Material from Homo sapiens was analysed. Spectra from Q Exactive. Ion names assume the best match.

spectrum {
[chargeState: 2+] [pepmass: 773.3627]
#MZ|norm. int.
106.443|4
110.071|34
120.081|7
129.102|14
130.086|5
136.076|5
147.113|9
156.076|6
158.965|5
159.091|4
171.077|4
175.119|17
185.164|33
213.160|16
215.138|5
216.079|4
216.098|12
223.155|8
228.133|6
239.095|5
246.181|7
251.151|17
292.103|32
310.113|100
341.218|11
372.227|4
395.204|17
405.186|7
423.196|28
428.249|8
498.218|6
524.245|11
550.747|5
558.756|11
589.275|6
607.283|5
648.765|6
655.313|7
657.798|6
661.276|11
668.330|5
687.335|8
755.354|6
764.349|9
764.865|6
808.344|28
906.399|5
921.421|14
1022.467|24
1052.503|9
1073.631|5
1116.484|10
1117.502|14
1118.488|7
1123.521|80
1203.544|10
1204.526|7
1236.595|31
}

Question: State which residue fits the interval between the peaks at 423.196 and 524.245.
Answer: Peak-to-peak difference 101.049; matches threonine (T), residue mass 101.048.

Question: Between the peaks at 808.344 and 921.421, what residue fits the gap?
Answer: The interval measures 113.077 and matches leucine or isoleucine (L/I), residue mass 113.084.

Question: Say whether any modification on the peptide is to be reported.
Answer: Affirmative: carbamidomethylation on C11.

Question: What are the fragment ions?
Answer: b3+ 310.113, y8+ 1123.521, H immonium 110.071, b3-H2O+ 292.103, y9+ 1236.595, b4+ 423.196, y5+ 808.344, y7+ 1022.467, y1+ 175.119, a4+ 395.204, HL internal 251.151, y6+ 921.421, b5+ 524.245, y4+ 661.276, precursor-H2O++ 764.349, y10++ 687.335, HL-CO internal 223.155, b4-H2O+ 405.186, F immonium 120.081, y3+ 498.218, b6-H2O+ 607.283, LT internal 215.138, Y immonium 136.076

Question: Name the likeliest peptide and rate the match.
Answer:
- GDHLTTIFYYC[+57.0215]R 99%

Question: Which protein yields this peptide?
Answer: Nonsense-mediated mRNA decay factor SMG7 (SMG7, Q92540), residues 200 to 211.